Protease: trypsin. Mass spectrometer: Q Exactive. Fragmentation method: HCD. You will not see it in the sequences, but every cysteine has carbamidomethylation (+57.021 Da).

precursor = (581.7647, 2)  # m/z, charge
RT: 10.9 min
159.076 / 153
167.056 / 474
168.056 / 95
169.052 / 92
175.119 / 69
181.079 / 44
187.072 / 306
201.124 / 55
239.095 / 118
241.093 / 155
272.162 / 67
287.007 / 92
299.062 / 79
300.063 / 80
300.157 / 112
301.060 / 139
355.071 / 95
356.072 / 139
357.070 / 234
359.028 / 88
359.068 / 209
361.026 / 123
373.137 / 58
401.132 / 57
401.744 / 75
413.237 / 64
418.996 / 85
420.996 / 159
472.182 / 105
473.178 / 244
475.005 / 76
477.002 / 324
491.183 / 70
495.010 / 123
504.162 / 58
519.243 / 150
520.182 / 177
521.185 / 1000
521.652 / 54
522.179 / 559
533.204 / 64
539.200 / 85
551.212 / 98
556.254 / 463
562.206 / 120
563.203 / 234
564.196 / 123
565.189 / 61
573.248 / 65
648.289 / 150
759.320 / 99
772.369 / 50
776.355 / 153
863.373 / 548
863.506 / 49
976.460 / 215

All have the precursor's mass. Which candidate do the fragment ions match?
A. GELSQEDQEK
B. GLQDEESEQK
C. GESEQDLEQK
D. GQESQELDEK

A fits best. The matched b and y ions number 8 for A, 1 for B, 3 for C and 0 for D.

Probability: 99%
Assigned peaks:
y7 863.373
b2 187.072
y8 976.460
y6 776.355
a2 159.076
y5 648.289
y4 519.243
b3 300.157
b7 759.320
a3 272.162
parent-NH3(2+) 573.248
internal QED 373.137